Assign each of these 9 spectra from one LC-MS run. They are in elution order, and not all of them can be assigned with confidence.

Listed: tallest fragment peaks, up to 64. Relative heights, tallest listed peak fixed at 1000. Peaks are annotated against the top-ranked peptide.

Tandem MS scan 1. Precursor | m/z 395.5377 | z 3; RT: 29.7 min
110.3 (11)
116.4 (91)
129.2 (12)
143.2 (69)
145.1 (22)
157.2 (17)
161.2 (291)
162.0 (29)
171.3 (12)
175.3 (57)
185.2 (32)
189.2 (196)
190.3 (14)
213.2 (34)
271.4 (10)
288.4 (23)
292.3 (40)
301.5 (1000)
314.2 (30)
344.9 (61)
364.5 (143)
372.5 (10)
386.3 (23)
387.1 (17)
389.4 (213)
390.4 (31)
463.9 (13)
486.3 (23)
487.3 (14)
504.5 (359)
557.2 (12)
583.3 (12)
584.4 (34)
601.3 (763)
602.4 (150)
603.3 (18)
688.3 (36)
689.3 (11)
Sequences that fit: not identified

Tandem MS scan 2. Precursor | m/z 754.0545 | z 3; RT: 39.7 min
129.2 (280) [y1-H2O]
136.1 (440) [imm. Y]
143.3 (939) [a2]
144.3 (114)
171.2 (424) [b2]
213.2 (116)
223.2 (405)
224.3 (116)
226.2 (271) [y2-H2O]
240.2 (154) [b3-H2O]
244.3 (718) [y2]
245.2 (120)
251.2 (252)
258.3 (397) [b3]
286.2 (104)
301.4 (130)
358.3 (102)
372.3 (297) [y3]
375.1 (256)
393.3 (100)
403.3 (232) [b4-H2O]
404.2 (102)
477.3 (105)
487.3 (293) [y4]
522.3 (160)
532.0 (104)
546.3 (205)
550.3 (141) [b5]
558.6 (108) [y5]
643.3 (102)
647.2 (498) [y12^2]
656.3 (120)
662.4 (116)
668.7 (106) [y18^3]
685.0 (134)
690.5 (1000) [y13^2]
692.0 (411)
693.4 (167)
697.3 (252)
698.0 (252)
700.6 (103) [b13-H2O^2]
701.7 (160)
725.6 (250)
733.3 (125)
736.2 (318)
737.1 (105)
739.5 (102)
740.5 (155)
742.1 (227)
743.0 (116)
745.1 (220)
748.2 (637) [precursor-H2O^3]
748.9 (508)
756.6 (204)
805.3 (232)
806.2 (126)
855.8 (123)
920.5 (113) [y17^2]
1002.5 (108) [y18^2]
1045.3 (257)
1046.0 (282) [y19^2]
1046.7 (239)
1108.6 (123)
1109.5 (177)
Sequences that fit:
#1 GLSYETTESPRPVGQ[+0.9840]VADKPK (confidence 80%)
#2 GLSYETTESPR[+0.9840]PVGQVADKPK (confidence 10%)
Too few site-determining ions to place the modification firmly.
Taxon: Mus musculus

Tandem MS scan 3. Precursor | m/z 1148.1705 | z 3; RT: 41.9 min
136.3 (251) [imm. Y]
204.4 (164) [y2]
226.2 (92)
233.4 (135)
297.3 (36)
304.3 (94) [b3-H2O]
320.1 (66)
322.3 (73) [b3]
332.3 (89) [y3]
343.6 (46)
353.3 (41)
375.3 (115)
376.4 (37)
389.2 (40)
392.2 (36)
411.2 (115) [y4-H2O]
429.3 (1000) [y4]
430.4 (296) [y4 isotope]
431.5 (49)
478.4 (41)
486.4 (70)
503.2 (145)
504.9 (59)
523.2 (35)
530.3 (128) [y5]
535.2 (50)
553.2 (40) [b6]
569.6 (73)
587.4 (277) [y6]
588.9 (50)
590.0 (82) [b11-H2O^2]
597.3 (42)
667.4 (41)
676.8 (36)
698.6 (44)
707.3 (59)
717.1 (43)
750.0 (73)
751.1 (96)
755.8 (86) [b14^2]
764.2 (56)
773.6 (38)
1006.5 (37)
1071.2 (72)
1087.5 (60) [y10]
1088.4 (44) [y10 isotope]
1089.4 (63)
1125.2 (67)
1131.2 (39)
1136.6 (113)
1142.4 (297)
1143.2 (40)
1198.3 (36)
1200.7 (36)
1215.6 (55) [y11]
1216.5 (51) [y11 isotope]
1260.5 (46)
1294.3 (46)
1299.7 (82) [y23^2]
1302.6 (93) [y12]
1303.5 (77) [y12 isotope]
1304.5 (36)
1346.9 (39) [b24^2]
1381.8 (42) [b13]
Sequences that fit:
#1 ASYSSGYQSHQGQQQPYNQSQYSSYGTPQGK at M+1 (confidence 45%)
#2 ASYSSGYQSHQGQQ[+0.9840]QPYNQSQYSSYGTPQGK (confidence 10%)
#3 ASYSSGYQSHQGQQQPYNQ[+0.9840]SQYSSYGTPQGK (confidence 5%)
#4 ASYSSGYQSHQGQQQPYN[+0.9840]QSQYSSYGTPQGK (confidence 5%)

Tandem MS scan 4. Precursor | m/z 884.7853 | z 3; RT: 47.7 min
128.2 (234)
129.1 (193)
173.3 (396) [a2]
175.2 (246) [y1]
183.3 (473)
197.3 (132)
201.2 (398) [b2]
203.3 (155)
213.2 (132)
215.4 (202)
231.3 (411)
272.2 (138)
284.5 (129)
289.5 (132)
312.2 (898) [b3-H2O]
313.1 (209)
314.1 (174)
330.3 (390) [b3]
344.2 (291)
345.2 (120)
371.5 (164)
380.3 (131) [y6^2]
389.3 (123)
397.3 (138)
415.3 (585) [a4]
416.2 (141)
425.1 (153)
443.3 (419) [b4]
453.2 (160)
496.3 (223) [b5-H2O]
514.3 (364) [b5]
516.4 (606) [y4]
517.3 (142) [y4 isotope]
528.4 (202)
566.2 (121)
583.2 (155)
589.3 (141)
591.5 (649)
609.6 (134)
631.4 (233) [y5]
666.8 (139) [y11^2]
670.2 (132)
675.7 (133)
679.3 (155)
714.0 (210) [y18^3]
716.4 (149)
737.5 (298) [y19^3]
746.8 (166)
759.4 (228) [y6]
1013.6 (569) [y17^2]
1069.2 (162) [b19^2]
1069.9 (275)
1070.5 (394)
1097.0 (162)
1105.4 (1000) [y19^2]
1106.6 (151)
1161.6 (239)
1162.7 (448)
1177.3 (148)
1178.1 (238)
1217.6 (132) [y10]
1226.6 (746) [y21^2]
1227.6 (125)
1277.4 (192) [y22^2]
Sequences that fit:
#1 VTELALSVEHLQN[+0.9840]QNSEKDQVNR (confidence 80%)
#2 VTELALSVEHLQNQN[+0.9840]SEKDQVNR (confidence 5%)
Too few site-determining ions to place the modification firmly.
Taxon: Mus musculus

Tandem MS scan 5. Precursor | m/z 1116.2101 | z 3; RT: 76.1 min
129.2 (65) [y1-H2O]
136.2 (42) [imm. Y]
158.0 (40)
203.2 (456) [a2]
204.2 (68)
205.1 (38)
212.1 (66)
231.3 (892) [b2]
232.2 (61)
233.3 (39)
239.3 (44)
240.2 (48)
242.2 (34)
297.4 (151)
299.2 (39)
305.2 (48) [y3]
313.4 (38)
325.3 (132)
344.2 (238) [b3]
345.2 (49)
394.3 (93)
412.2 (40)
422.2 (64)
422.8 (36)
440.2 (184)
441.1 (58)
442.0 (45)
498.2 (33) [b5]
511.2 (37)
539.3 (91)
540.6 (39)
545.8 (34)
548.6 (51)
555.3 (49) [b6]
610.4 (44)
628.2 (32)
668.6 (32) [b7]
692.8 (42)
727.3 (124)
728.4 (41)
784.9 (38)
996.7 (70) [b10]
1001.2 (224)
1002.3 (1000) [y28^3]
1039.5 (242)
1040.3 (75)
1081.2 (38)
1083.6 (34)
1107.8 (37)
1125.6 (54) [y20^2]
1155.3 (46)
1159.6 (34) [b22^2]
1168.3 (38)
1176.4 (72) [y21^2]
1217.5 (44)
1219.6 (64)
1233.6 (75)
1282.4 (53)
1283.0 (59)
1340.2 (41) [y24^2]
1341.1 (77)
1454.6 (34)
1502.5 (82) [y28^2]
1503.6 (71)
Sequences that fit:
#1 MVIPGGIDVNTYLQKPSQGMTSADDFFQ[+0.9840]GTK (confidence 75%)

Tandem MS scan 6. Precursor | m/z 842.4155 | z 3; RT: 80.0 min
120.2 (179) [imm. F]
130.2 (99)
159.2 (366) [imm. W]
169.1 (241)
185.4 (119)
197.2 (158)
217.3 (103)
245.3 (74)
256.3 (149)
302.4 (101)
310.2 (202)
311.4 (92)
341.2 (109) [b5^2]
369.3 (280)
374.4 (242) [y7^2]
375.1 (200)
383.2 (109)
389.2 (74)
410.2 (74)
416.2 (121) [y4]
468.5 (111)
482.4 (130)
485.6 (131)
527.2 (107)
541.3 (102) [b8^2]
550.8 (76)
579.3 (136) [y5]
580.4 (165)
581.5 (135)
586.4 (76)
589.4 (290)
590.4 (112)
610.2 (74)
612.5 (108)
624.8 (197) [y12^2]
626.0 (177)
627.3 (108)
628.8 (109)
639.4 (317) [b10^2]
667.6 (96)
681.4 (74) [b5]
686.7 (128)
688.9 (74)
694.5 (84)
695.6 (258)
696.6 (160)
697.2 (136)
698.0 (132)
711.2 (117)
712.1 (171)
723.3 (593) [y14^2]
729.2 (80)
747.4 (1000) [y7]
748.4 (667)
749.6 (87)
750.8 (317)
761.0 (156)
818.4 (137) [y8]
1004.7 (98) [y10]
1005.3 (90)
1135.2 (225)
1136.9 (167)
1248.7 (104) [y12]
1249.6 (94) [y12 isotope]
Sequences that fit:
#1 Q[+0.9840]KEFFDVWPVLMGEAPAYSGPR (confidence 50%)
#2 QKEFFDVWPVLMGEAPAYSGPR at M+1 (confidence 35%)
The extra dalton could be deamidation or an isotope peak.
Taxon: Mus musculus

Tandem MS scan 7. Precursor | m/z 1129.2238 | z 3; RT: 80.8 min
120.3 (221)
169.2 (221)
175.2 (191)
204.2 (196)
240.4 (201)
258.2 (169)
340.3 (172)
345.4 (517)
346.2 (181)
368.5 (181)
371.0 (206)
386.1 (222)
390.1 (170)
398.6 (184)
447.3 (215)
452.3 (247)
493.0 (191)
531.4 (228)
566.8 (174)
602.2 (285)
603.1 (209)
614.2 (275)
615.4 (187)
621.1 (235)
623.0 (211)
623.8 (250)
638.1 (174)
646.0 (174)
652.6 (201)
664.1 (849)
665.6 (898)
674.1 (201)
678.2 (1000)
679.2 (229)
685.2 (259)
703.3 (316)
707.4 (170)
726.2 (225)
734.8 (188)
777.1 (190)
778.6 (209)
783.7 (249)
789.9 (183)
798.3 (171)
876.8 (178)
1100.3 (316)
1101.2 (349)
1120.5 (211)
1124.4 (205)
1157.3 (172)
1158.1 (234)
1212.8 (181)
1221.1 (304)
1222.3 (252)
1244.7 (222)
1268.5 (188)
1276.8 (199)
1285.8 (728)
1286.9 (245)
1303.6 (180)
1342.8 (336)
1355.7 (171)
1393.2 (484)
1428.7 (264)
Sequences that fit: not identified

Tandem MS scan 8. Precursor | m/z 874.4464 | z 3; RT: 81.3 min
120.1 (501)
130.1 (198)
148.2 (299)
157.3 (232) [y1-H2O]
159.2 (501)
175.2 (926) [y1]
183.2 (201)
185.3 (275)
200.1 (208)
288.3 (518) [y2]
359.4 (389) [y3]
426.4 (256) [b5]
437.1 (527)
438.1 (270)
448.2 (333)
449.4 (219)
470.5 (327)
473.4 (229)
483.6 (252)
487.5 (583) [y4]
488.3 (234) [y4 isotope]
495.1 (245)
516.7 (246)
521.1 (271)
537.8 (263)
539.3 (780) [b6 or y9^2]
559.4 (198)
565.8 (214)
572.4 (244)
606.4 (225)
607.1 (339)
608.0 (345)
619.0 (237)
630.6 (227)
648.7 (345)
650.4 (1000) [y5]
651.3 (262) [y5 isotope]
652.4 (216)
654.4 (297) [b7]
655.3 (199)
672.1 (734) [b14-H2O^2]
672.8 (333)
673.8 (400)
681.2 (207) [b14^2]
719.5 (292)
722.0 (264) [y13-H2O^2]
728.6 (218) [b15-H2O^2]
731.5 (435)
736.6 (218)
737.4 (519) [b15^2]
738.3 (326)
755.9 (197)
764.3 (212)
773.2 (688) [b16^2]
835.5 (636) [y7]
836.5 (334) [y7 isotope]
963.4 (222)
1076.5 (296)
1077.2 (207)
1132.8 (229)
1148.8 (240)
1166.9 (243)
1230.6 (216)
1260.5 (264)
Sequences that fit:
#1 GPSIALDTAC[+57.0215]SSSLLALQNAYQAIR at M+1 (confidence 50%)
#2 GPSIALDTAC[+57.0215]SSSLLALQ[+0.9840]NAYQAIR (confidence 15%)

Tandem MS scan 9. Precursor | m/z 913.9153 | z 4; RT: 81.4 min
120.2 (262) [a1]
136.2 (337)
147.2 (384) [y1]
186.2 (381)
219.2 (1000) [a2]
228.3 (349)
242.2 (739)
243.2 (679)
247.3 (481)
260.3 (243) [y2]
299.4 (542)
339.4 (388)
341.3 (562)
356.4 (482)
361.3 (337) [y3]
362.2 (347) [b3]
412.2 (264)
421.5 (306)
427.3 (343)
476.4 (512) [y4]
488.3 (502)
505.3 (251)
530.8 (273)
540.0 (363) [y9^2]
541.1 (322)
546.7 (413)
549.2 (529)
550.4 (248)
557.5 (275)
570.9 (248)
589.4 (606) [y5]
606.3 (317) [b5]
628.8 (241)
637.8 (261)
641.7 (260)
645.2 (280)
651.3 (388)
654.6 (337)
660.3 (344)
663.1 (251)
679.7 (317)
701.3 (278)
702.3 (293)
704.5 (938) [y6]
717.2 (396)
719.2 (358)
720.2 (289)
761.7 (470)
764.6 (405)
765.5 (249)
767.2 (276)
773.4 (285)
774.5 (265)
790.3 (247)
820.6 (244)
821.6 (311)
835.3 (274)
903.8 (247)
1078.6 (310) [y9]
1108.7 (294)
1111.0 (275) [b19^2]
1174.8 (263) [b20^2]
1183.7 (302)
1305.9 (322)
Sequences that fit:
#1 M[+15.9949]VDEDQDEEEEKDSILGQLQNLQN[+0.9840]MDLDTIK (confidence 30%)
#2 M[+15.9949]VDEDQDEEEEKDSILGQLQNLQ[+0.9840]NMDLDTIK (confidence 20%)
#3 M[+15.9949]VDEDQ[+0.9840]DEEEEKDSILGQLQNLQNMDLDTIK (confidence 15%)
#4 M[+15.9949]VDEDQDEEEEKDSILGQ[+0.9840]LQNLQNMDLDTIK (confidence 10%)
Too few site-determining ions to place the modification firmly.

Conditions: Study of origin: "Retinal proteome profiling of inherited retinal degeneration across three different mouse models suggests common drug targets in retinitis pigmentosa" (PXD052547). Taxonomy: Mus musculus. The study profiles the retinal proteome of three inherited retinal degeneration mouse models (rd10, RhoP23H/WT and Rpe65 knockout) against age- and sex-matched wild-type mice to find shared disease pathways and drug targets in retinitis pigmentosa. Cohorts were raised at two institutions and measured in three facilities with data-dependent or data-independent acquisition. The runs here are P23H heterozygous retinas from one data-dependent acquisition cohort. Sample conditions: material: retina; genotype: RhoP23H/WT heterozygous; health: retinitis pigmentosa model (autosomal dominant). Protease for the digest: trypsin. Instrument: Orbitrap Fusion Lumos, HCD. Fragment masses are of low resolution, good to about 0.5 m/z.